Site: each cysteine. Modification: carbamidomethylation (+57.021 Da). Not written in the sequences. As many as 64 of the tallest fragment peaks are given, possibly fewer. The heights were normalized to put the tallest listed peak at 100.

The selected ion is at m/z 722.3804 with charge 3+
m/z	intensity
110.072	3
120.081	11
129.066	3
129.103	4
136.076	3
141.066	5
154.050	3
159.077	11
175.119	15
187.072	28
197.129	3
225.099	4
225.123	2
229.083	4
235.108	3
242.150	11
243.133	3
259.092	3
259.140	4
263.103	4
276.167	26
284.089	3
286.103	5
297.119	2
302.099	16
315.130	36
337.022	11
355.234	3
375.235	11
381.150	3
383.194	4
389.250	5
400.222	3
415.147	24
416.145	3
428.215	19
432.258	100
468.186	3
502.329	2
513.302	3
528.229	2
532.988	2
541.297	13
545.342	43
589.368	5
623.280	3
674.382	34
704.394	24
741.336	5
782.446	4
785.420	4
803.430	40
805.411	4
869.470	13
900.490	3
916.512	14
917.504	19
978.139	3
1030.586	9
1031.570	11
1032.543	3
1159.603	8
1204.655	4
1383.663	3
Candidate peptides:
1. GEQLLQISHQDLEELGVTR (firm, 99%)
Calculated mass: 2164.1124 Da | Cleavages seen: 15 of 18 | Neutral mass: 2164.119 Da | Order not fixed by the main ion series: G1-E2, Q6-I7, Q10-D11
Peak assignments:
110.072	3	Imm-H
120.081	11	unknown
129.066	3	unknown
129.103	4	unknown
136.076	3	unknown
141.066	5	unknown
154.050	3	unknown
159.077	11	a2
175.119	15	y1
187.072	28	b2
197.129	3	unknown
225.099	4	int SH
225.123	2	int LE-18
229.083	4	unknown
235.108	3	unknown
242.150	11	int QL
243.133	3	int LE
259.092	3	int EE
259.140	4	y2-17
263.103	4	unknown
276.167	26	y2
284.089	3	unknown
286.103	5	unknown
297.119	2	b3-18
302.099	16	unknown
315.130	36	b3
337.022	11	unknown
355.234	3	int QLL
375.235	11	y3
381.150	3	int HQD
383.194	4	unknown
389.250	5	unknown
400.222	3	a4
415.147	24	unknown
416.145	3	unknown
428.215	19	b4
432.258	100	y4
468.186	3	int SHQD
502.329	2	unknown
513.302	3	a5
528.229	2	unknown
532.988	2	unknown
541.297	13	b5
545.342	43	y5
589.368	5	unknown
623.280	3	unknown
674.382	34	y6
704.394	24	unknown
741.336	5	unknown
782.446	4	b7
785.420	4	y7-18
803.430	40	y7
805.411	4	unknown
869.470	13	b8
900.490	3	unknown
916.512	14	y8
917.504	19	y16-17^2+
978.139	3	unknown
1030.586	9	unknown
1031.570	11	unknown
1032.543	3	unknown
1159.603	8	y10
1204.655	4	unknown
1383.663	3	unknown

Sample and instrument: Sample organism: Homo sapiens. Peptide fragmentation: HCD.